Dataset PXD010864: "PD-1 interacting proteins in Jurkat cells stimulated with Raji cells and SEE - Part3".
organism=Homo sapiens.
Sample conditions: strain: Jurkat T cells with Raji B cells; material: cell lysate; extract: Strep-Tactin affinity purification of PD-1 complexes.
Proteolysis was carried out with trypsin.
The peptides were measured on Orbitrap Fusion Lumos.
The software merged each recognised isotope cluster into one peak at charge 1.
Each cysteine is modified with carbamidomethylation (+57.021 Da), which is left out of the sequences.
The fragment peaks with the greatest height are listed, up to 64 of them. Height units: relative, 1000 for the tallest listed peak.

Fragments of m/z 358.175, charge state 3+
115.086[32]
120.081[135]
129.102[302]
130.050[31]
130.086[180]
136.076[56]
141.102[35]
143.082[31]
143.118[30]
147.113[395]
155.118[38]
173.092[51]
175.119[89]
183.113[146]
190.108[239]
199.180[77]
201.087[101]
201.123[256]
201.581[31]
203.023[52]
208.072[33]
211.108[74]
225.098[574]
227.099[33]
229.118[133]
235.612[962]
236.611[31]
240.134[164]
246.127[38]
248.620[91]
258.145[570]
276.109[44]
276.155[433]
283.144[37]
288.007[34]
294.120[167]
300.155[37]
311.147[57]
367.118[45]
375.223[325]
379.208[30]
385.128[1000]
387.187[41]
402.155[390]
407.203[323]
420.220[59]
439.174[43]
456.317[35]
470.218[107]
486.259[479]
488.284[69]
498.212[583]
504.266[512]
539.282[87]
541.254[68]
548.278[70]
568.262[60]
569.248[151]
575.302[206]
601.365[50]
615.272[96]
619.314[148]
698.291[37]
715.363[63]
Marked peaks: 147.113: y1 +K, 276.155: y2 +E, 375.223: y3 +V, 504.266: y4 +E, 575.302: y5 +A, 225.098: b2 +SH, 385.128: b3 +C, 498.212: b4 +I, 569.248: b5 +A, 698.291: b6 +E, 129.102: y1-H2O, 130.086: y1-NH3, 258.145: y2-H2O, 486.259: y4-H2O, 367.118: b3-H2O, 470.218: a4, 541.254: a5, 173.092: int(AE-CO), 201.087: int(AE), 201.123: int(EV-CO), 211.108: int(EV-H2O), 229.118: int(EV), 300.155: int(AEV)
Interpretation: SHCIAEVEK
P(correct): 99%
Molecular formula: C44H73N13O16S
Protein match: Albumin (ALB, P02769)
Residues: 310-318
Species: Bos taurus
Neutral mass: 1071.503 Da